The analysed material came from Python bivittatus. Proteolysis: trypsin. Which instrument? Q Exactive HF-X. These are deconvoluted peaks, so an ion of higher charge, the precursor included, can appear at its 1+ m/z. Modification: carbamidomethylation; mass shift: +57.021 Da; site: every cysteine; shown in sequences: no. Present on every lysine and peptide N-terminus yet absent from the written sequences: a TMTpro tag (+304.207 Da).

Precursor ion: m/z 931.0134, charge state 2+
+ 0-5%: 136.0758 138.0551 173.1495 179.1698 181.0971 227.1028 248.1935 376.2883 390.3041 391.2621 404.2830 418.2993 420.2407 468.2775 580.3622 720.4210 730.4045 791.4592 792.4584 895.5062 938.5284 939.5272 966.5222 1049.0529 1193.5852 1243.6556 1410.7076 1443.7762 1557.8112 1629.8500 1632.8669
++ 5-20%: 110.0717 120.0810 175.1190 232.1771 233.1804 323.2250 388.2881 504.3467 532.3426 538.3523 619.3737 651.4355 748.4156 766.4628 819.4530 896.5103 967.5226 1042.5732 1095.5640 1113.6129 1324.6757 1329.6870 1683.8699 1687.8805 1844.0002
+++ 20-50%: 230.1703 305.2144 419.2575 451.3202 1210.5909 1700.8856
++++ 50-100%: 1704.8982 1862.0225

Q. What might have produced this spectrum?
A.
#1 NISEAFEDLSK 99%

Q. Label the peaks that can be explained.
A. y(1) = 451.3202 | y(2) = 538.3523 | y(3) = 651.4355 | y(4) = 766.4628 | y(5) = 895.5062 | y(6) = 1042.5732 | y(7) = 1113.6129 | y(9) = 1329.6870 | b(1) = 419.2575 | b(2) = 532.3426 | b(3) = 619.3737 | b(4) = 748.4156 | b(5) = 819.4530 | b(6) = 966.5222 | b(7) = 1095.5640 | b(8) = 1210.5909 | b(10) = 1410.7076 | b(4)-H2O = 730.4045 | a(1) = 391.2621 | a(2) = 504.3467 | a(4) = 720.4210 | a(5) = 791.4592 | a(6) = 938.5284 | imm(F) = 120.0810 | cleaved tag = 305.2144 | a(6) isotope = 939.5272

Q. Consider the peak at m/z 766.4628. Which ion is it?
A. The ion y(4) gives the peak at m/z 766.4628; it corresponds to the last 4 residues (DLSK), charge 1+.